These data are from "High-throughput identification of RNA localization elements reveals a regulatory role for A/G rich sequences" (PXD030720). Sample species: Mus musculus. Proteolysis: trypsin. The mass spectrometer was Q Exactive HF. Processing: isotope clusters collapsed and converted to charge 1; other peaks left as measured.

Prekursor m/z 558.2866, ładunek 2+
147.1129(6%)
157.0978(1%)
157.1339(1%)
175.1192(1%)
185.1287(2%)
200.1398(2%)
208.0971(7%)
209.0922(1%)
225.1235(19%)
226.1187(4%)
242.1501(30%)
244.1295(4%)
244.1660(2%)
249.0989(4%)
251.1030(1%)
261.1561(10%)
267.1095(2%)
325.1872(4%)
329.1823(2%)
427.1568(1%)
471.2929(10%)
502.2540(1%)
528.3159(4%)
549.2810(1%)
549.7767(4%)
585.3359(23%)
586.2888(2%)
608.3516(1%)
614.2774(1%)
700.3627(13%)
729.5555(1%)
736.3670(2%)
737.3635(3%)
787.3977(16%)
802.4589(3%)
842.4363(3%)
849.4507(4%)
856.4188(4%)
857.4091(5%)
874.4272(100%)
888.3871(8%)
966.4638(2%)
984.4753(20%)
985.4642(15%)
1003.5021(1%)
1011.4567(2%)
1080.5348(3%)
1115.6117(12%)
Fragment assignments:
147.1129  y1
225.1235  b2-NH3
242.1501  b2
244.1295  y2-NH3
261.1561  y2
325.1872  int. PLN
329.1823  b3
471.2929  y4
528.3159  y5
549.2810  precursor-H2O 2+
549.7767  precursor-NH3 2+
585.3359  y6
700.3627  y7
787.3977  y8
856.4188  y9-H2O
874.4272  y9
984.4753  y10-H2O
985.4642  y10-NH3
Possible sequences:
1) LQSSDGGPLNK - 0.99
Mods: none
Error: -2.9 ppm
Share of listed intensity explained: 77%
Backbone bonds with an ion: 8 of 10
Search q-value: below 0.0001
From protein: Microtubule cross-linking factor 1 (Mtcl1, Q3UHU5)
Residues: 1112-1122
Observed mass: 1114.559 Da